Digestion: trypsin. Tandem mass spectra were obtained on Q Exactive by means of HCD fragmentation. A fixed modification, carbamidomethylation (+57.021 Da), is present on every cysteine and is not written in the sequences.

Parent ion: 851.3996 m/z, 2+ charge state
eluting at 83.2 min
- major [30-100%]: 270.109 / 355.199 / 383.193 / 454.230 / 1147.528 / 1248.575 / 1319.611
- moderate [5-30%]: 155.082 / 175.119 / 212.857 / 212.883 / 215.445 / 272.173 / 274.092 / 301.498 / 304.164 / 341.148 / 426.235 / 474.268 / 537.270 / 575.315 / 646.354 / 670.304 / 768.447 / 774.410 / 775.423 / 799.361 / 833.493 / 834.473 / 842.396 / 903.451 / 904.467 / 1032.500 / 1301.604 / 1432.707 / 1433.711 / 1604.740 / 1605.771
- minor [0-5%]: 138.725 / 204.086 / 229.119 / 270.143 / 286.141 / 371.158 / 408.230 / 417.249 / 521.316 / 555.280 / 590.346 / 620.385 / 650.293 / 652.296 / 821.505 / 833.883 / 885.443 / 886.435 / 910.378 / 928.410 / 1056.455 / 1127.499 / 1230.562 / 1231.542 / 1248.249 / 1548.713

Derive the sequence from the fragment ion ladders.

The precursor sits at m/z 851.3996 with charge 2+, so the neutral mass is 1700.785 Da.

Beginning at water plus a proton (19.018), read the y ions from the C-terminus:
y1 175.119: +156.101 = R
y2 304.164: +129.045 = E
y3 417.249: +113.085 = L/I
y4 474.268: +57.019 = G
y5 575.315: +101.047 = T
y6 646.354: +71.039 = A
y7 774.410: +128.056 = Q
y8 903.451: +129.041 = E
y9 1032.500: +129.049 = E
y10 1147.528: +115.028 = D
y11 1248.575: +101.047 = T
y12 1319.611: +71.036 = A
y13 1432.707: +113.096 = L/I
y15 1604.740: +172.033 = possibly D + G
Interval from the last y ion to the full peptide (MH+): 97.05 = P

Here is the b series, read from the N-terminus and starting from a proton (1.007):
b2 155.082: +154.075 = possibly G + P
b3 270.109: +115.027 = D
b4 383.193: +113.084 = L/I
b5 454.230: +71.037 = A
b6 555.280: +101.050 = T
b7 670.304: +115.024 = D
b ion 1056.455: +386.151 = an open gap
b ion 1127.499: +71.044 = A

Given the precursor mass, the b ion at 155.082 and the y ion at 1604.740 break bonds that are 57.02 apart: G

Peptide matched to the spectrum: PGDLATDEEQATGLER, computed mass 1700.785 Da. Note that the steps do not separate L from I.

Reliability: 0.99
What each peak is: 155.08 = b2, 175.12 = y1, 229.12 = internal-DL, 270.11 = b3, 286.14 = internal-GDL, 304.16 = y2, 355.20 = a4, 383.19 = b4, 417.25 = y3, 426.24 = a5, 454.23 = b5, 474.27 = y4, 537.27 = b6-18, 555.28 = b6, 575.32 = y5, 646.35 = y6, 652.30 = b7-18, 670.30 = b7, 774.41 = y7, 842.40 = precursor-18^2, 885.44 = y8-18, 886.44 = y8-17, 903.45 = y8, 910.38 = b9-18, 1032.50 = y9, 1056.46 = b10, 1127.50 = b11, 1147.53 = y10, 1230.56 = y11-18, 1231.54 = y11-17, 1248.58 = y11, 1301.60 = y12-18, 1319.61 = y12, 1432.71 = y13, 1433.71 = y13 iso1, 1604.74 = y15